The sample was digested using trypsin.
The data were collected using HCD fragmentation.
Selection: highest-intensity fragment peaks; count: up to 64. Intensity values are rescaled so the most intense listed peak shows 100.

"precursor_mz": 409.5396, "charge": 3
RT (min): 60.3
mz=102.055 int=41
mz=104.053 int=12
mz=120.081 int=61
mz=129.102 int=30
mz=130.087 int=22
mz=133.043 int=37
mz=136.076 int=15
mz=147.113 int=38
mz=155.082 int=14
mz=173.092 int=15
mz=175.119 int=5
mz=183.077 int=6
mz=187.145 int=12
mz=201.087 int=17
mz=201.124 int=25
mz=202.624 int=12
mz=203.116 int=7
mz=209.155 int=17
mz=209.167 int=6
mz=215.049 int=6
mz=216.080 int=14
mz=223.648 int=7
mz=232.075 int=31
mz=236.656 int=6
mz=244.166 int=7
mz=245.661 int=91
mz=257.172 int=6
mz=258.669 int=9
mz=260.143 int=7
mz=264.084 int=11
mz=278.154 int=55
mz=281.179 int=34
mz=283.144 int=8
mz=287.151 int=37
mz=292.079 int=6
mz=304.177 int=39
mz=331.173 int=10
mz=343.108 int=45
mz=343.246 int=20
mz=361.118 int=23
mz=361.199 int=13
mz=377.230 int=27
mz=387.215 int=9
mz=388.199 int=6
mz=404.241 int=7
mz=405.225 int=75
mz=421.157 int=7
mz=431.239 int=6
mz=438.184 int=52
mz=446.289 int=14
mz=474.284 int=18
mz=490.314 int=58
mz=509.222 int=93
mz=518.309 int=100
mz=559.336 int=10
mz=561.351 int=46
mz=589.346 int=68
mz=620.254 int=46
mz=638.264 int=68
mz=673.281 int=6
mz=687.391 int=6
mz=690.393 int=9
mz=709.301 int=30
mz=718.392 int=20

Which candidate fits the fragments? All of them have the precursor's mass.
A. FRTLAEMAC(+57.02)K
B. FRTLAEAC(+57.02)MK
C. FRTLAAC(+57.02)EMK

Which one? B, FRTLAEAC(+57.02)MK.

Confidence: 99%
Peak annotations: 102.055 immonium E, 104.053 immonium M, 120.081 immonium F, 129.102 y1-H2O, 130.087 y1-NH3, 133.043 immonium C(cam), 147.113 y1, 173.092 internal AE-CO, 183.077 internal AE-H2O, 201.087 internal AE, 203.116 b3++, 232.075 internal AC(+57.02), 260.143 y2-H2O, 264.084 internal C(+57.02)M-CO, 278.154 y2, 287.151 b2-NH3, 292.079 internal C(+57.02)M, 304.177 b2, 343.108 internal EAC(+57.02)-H2O, 361.118 internal EAC(+57.02), 377.230 a3, 387.215 b3-H2O, 388.199 b3-NH3, 405.225 b3, 421.157 y3-NH3, 438.184 y3, 490.314 a4, 509.222 y4, 518.309 b4, 561.351 a5, 589.346 b5, 620.254 y5-H2O, 638.264 y5, 690.393 a6, 709.301 y6, 718.392 b6